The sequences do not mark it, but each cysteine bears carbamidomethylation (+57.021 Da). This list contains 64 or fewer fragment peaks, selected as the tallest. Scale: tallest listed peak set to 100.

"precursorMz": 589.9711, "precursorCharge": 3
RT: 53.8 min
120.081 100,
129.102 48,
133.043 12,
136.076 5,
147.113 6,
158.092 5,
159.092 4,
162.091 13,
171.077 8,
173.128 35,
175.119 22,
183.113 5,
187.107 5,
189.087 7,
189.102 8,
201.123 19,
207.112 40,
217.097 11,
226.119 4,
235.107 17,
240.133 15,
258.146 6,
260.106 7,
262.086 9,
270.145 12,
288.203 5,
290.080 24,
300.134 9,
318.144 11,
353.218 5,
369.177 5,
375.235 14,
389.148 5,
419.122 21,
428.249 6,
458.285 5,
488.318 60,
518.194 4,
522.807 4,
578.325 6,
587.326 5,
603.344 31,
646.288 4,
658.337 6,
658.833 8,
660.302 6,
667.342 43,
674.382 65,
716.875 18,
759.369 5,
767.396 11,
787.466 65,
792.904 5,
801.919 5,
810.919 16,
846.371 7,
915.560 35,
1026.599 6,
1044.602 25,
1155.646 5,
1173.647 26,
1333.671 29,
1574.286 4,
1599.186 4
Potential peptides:
- FSTVCEEKLADLSLR | confident
Modifications: only the fixed ones | Monoisotopic mass: 1766.8873 Da | Precursor mass error: +2.4 ppm | Taxon: Homo sapiens | Neutral mass: 1766.891 Da | Order not fixed by the main ion series: none
Annotated peaks:
120.081 100 = imm(F),
129.102 48 = unknown,
133.043 12 = imm(C(cam)),
136.076 5 = unknown,
147.113 6 = unknown,
158.092 5 = y1-NH3,
159.092 4 = unknown,
162.091 13 = unknown,
171.077 8 = int. ST-H2O,
173.128 35 = int. TV-CO,
175.119 22 = y1,
183.113 5 = int. TV-H2O,
187.107 5 = unknown,
189.087 7 = int. ST,
189.102 8 = unknown,
201.123 19 = int. TV,
207.112 40 = a2,
217.097 11 = b2-H2O,
226.119 4 = unknown,
235.107 17 = b2,
240.133 15 = int. EK-H2O,
258.146 6 = int. EK,
260.106 7 = int. VC,
262.086 9 = int. CE-CO,
270.145 12 = unknown,
288.203 5 = y2,
290.080 24 = int. CE,
300.134 9 = unknown,
318.144 11 = b3-H2O,
353.218 5 = unknown,
369.177 5 = unknown,
375.235 14 = y3,
389.148 5 = int. VCE,
419.122 21 = int. CEE,
428.249 6 = int. KLAD,
458.285 5 = y8²⁺,
488.318 60 = y4,
518.194 4 = int. VCEE,
522.807 4 = y9²⁺,
578.325 6 = y10-H2O²⁺,
587.326 5 = y10²⁺,
603.344 31 = y5,
646.288 4 = unknown,
658.337 6 = y11-H2O²⁺,
658.833 8 = y11-NH3²⁺,
660.302 6 = unknown,
667.342 43 = y11²⁺,
674.382 65 = y6,
716.875 18 = y12²⁺,
759.369 5 = unknown,
767.396 11 = y13²⁺,
787.466 65 = y7,
792.904 5 = unknown,
801.919 5 = unknown,
810.919 16 = y14²⁺,
846.371 7 = unknown,
915.560 35 = y8,
1026.599 6 = y9-H2O,
1044.602 25 = y9,
1155.646 5 = y10-H2O,
1173.647 26 = y10,
1333.671 29 = y11,
1574.286 4 = unknown,
1599.186 4 = unknown

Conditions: The sample was sourced from Homo sapiens. The sample: clinical group: histologically normal; time: fetal; material: ovary; extract: basic reversed-phase peptide fractionation; method: basic reversed-phase fractionation, LTQ Orbitrap Elite; fraction: 11. The enzyme used for digestion was trypsin. Fragmentation | HCD.